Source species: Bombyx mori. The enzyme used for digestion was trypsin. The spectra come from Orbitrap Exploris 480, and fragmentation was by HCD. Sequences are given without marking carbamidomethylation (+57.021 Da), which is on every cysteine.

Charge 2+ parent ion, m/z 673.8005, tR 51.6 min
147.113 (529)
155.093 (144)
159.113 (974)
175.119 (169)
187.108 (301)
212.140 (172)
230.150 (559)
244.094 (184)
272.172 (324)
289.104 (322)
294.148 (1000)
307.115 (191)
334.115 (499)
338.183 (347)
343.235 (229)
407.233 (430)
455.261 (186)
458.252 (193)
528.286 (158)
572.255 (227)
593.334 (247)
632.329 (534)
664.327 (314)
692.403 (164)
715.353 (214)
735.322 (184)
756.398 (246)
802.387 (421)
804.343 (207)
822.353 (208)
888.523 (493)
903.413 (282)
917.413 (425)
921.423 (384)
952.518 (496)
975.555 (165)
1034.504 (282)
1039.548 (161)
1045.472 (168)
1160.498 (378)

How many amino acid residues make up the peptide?
Residue count: 12.

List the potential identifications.
  SVDQDSGAEWPR (99%)

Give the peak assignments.
- y1 +R, 175.119
- y2 +P, 272.172
- y3 +W, 458.252
- y6 +GAE, 715.353
- y7 +S, 802.387
- y8 +D, 917.413
- y9 +Q, 1045.472
- y10 +D, 1160.498
- b2 +SV, 187.108
- a2, 159.113

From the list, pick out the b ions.
b2.

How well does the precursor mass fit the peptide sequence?
We calculate m/z 673.8022, so the error is -2.5 ppm.

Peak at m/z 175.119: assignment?
mz=175.119; ion=y1; description=the last residue (R), charge 1+